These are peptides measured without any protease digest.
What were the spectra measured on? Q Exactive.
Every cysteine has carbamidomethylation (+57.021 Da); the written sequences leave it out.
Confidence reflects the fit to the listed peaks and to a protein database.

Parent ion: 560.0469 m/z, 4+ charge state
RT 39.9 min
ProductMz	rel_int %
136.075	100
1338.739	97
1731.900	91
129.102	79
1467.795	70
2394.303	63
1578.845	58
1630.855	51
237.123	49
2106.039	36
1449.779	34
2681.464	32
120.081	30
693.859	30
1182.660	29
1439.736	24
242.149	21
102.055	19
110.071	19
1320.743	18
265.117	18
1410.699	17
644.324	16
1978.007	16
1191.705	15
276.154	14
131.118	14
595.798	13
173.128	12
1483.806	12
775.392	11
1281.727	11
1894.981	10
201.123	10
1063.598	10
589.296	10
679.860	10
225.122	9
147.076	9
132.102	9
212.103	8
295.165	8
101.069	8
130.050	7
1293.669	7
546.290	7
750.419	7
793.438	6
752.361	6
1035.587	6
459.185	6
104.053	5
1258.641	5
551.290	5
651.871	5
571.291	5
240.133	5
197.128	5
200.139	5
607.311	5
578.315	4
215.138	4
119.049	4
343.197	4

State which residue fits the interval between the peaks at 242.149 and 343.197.
The spacing comes out at 101.048. That corresponds to threonine (T), residue mass 101.048.

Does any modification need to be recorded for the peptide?
No modifications to list.

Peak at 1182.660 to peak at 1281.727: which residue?
Difference 99.067, in line with valine (V) (residue mass 99.068).

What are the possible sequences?
IQTYTYEGVEAKRFFKKE
Estimated confidence: very high

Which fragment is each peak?
101.07 Imm-Q | 102.06 Imm-E | 120.08 Imm-F | 130.05 y1-H2O | 136.08 Imm-Y | 200.14 internal-AK | 225.12 b2-NH3 | 237.12 internal-TY-CO | 242.15 b2 | 265.12 internal-TY | 276.15 y2 | 343.20 b3 | 589.30 b5-H2O | 607.31 b5 | 752.36 b6-H2O | 1182.66 y9 | 1281.73 y10 | 1320.74 y11-H2O | 1338.74 y11 | 1449.78 y12-H2O | 1467.80 y12 | 1630.86 y13 | 1731.90 y14 | 1978.01 y16-H2O

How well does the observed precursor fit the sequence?
The expected m/z is 560.0455, making the error +2.5 ppm.

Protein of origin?
Fatty acid-binding protein, intestinal (Fabp2, P55050), residues 115 to 132.

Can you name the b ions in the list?
b2, b3 and b5.